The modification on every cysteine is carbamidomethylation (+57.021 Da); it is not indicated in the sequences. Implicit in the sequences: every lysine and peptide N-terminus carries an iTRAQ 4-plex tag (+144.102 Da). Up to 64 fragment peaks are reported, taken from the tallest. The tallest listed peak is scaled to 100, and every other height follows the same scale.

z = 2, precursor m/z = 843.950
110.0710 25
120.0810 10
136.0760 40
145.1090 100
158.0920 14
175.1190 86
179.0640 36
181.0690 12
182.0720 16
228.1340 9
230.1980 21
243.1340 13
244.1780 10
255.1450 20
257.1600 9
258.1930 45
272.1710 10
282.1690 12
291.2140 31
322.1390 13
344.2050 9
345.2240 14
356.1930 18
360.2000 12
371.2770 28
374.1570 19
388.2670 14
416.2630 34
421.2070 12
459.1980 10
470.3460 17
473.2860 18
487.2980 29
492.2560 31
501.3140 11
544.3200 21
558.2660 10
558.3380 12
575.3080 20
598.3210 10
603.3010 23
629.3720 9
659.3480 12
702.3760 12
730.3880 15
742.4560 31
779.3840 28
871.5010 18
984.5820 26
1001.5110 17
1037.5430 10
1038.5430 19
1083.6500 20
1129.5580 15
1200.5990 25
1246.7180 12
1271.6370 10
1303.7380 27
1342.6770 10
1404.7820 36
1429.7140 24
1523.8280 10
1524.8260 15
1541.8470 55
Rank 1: LSAAAQSTVYAFSAR
Match probability: 99%
Modified residues: only the fixed ones
Elemental formula: C72[13C]3H119N20[15N]O23
Cleavages seen: 7 of 14
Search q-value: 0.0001
Taxon: Mus musculus
Precursor neutral mass: 1685.885 Da
Stretches of unproven order: S7-A14
Peak assignments:
175.12 → y1
1001.51 → y9
1129.56 → y10
1200.60 → y11
1271.64 → y12
1342.68 → y13
1429.71 → y14
258.19 → b1
345.22 → b2
416.26 → b3
487.30 → b4
558.34 → b5
158.09 → y1-17
492.26 → y9-18^2
230.20 → a1
388.27 → a3
120.08 → imm F
136.08 → imm Y
145.11 → intact tag

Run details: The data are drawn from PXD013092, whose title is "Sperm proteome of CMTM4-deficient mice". Origin (species): Mus musculus. Conditions of this sample: material: sperm; itraq mix: Cmtm4 knockout and wild type. Protein digestion was performed with trypsin. Note that the instrument was Q Exactive.